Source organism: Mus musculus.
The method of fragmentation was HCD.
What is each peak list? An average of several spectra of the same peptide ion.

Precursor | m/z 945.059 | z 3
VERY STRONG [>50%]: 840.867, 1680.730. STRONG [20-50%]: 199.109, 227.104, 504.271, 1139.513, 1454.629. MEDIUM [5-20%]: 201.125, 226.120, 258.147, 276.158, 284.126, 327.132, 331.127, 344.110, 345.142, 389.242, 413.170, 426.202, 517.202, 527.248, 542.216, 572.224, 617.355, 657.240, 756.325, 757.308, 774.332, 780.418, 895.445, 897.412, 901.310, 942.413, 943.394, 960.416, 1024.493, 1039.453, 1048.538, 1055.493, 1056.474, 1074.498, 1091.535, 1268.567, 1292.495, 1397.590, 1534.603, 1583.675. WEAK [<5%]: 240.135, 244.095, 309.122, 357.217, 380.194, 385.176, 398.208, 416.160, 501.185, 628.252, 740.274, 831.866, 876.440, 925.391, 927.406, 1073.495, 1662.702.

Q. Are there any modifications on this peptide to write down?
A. Yes. Mods: phosphorylation on T5.

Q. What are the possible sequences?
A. ENTVT[Phospho]NDWIPEGEEDEDYLDLEK (confidence 85%) or ENT[Phospho]VTNDWIPEGEEDEDYLDLEK (confidence 15%)
Localization is not certain.

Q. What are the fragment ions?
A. {"276.16": "y2+", "389.24": "y3+", "504.27": "y4+", "617.36": "y5+", "780.42": "y6+", "895.45": "y7+", "1024.49": "y8+", "1139.51": "y9+", "1268.57": "y10+", "1454.63": "y12+", "1583.68": "y13+", "1680.73": "y14+", "840.87": "y14++", "897.41": "y15++", "244.10": "b2+", "345.14": "b3+", "258.15": "y2-H2O+", "1662.70": "y14-H2O+", "831.87": "y14-H2O++", "1039.45": "y17-NH3++", "327.13": "b3-H2O+", "426.20": "b4-H2O+", "527.25": "b5-H3PO4+", "756.33": "b7-H3PO4+", "942.41": "b8-H3PO4+", "1055.49": "b9-H3PO4+", "199.11": "internal-PE-CO", "201.13": "internal-TV", "227.10": "internal-PE", "284.13": "internal-PEG", "413.17": "internal-PEGE", "416.16": "internal-NDW", "542.22": "internal-PEGEE", "657.24": "internal-PEGEED"}

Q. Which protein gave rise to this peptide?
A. Heparin cofactor 2 (Serpind1, P49182), residues 43 to 65.

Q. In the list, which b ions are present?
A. b2 and b3.